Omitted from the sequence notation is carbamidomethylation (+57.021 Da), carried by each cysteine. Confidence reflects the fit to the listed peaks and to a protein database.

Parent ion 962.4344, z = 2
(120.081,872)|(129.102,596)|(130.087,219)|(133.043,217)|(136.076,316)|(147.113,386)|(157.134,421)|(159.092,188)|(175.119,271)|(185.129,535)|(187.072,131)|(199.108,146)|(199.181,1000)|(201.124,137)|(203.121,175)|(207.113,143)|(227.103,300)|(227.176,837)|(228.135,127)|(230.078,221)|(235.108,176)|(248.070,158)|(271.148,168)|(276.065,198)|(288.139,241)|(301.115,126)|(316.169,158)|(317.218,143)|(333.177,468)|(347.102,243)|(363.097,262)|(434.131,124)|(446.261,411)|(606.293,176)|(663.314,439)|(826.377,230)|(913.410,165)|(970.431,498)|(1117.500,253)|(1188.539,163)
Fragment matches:
147.113	y1+
333.177	y3+
446.261	y4+
606.293	y5+
663.314	y6+
826.377	y7+
913.410	y8+
970.431	y9+
1117.500	y10+
1188.539	y11+
227.176	b2+
129.102	y1-H2O+
130.087	y1-NH3+
199.181	a2+
187.072	int(DA)
207.113	int(FS-CO)
235.108	int(FS)
248.070	int(SC)
276.065	int(CD)
347.102	int(CDA)
363.097	int(SCD)
120.081	Imm-F
133.043	Imm-C(cam)
136.076	Imm-Y
Interpretation: ILFSCDAFGSYGCIGEK
Estimated confidence: 99%
Runners-up: none
Molecular formula: C85H126N20O27S2
Theoretical neutral mass: 1922.8543 Da
Mass error: -0.0 ppm
Matched intensity: 71%
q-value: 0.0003
Neutral mass: 1922.854 Da

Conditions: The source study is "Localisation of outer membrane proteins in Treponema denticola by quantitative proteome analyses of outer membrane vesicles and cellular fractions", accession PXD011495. This one is from Treponema denticola ATCC 35405. Sample details: strain: ATCC 35405. Proteolysis was carried out with trypsin. Acquisition details: instrument Q Exactive, fragmentation HCD.